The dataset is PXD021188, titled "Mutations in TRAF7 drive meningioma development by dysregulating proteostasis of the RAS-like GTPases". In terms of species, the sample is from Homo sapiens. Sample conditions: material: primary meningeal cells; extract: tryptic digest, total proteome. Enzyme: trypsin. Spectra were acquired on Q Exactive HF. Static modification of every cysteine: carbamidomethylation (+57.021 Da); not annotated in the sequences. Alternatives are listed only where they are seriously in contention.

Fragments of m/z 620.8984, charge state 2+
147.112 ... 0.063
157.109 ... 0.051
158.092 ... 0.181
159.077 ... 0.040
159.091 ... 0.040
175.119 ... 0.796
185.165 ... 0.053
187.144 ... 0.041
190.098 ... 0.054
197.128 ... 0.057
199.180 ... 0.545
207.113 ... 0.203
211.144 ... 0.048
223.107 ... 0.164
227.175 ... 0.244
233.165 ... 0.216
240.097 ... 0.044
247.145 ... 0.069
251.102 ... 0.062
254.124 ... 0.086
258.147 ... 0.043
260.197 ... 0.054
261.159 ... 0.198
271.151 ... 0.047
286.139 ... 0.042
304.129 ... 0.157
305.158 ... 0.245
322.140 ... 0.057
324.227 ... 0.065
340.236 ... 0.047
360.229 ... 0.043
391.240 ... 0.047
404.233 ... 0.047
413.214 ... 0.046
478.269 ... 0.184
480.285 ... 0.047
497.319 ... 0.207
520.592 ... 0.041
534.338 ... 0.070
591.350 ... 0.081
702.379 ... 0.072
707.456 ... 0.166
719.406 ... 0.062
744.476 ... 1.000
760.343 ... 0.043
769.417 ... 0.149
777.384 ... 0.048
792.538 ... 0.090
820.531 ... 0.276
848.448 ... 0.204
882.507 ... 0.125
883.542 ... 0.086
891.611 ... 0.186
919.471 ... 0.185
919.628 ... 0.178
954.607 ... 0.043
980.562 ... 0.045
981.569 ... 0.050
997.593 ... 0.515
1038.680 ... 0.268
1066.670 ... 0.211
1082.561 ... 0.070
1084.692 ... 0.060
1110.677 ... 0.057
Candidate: LINRPIIVFR, 0.99
Calculated mass: 1239.7816 Da | Precursor error: +0.6 ppm | Intensity explained: 55% | Bond coverage: 4 of 9 | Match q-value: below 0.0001 | Protein: Fascin (FSCN1, Q16658) | Protein positions: 380-389 | Protein's organism: Homo sapiens | Order not shown by the fragments: N3-R4, P5-I6, I7-F9
Annotated peaks:
mz,ion
157.109,y1-H2O
158.092,y1-NH3
175.119,y1
199.180,a2
211.144,internal-PI
227.175,b2
247.145,internal-VF
271.151,internal-NR
305.158,y2-NH3
324.227,internal-PII
360.229,internal-IVF
404.233,y3-NH3
497.319,b4
534.338,y4
707.456,b6
744.476,y6
883.542,y7-NH3
997.593,y8-NH3
1038.680,a9
1066.670,b9
1110.677,y9-NH3